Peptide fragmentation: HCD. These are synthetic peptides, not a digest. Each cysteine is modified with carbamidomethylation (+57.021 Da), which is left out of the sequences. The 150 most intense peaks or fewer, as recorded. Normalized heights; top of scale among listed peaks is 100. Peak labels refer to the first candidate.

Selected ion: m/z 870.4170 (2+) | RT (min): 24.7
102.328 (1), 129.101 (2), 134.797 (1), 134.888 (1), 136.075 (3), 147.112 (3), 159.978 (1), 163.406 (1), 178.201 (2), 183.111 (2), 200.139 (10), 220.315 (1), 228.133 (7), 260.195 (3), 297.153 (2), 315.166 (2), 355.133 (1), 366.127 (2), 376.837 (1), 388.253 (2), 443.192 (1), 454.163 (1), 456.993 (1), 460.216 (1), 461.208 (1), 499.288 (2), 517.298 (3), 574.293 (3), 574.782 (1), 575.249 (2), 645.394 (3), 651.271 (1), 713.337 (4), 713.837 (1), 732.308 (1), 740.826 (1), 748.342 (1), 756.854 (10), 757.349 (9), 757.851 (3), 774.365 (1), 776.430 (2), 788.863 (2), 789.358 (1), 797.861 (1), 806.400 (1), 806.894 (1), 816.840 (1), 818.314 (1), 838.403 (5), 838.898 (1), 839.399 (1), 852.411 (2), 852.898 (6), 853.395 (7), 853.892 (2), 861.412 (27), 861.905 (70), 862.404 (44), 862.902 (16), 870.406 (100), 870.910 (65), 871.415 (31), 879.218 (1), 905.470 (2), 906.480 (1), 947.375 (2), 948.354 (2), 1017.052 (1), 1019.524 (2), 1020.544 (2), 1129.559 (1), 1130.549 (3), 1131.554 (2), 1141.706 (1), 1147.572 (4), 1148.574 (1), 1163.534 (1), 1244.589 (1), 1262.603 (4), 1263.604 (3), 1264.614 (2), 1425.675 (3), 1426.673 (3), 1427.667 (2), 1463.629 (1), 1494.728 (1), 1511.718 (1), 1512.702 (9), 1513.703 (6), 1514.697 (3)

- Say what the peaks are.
  129.101: y1-H2O | 136.075: imm. Y | 147.112: y1 | 200.139: a2 | 228.133: b2 | 260.195: y2 | 297.153: b3-H2O | 315.166: b3 | 366.127: internal SYD | 388.253: y3 | 460.216: b4-H2O | 461.208: b4-NH3 | 499.288: y4-H2O | 517.298: y4 | 574.293: y9^2 | 575.249: b5-H2O | 645.394: y5 | 713.337: y11^2 | 713.837: y11^2 iso1 | 732.308: b12-NH3^2 | 740.826: b12^2 | 748.342: y12-NH3^2 | 756.854: y12^2 | 757.349: y12^2 iso1 | 757.851: y12^2 iso2 | 776.430: y6 | 788.863: b13-NH3^2 | 789.358: b13-NH3^2 iso1 | 797.861: y13-NH3^2 | 806.400: y13^2 | 861.412: parent-H2O^2 | 861.905: parent-NH3^2 | 862.404: parent-NH3^2 iso1 | 862.902: parent-NH3^2 iso2 | 905.470: y7 | 906.480: y7 iso1 | 947.375: b8-NH3 | 1019.524: y8 | 1129.559: y9-H2O | 1130.549: y9-NH3 | 1131.554: y9-NH3 iso1 | 1147.572: y9 | 1148.574: y9 iso1 | 1244.589: y10-H2O | 1262.603: y10 | 1263.604: y10 iso1 | 1264.614: y10 iso2 | 1425.675: y11 | 1426.673: y11 iso1 | 1427.667: y11 iso2 | 1463.629: b12-NH3 | 1512.702: y12 | 1513.703: y12 iso1 | 1514.697: y12 iso2

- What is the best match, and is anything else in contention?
  QVSYDQNEMKEQLK [99%]

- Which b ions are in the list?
  b2, b3 and b12.

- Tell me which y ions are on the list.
  y1, y2, y3, y4, y5, y6, y7, y8, y9, y10, y11, y12 and y13.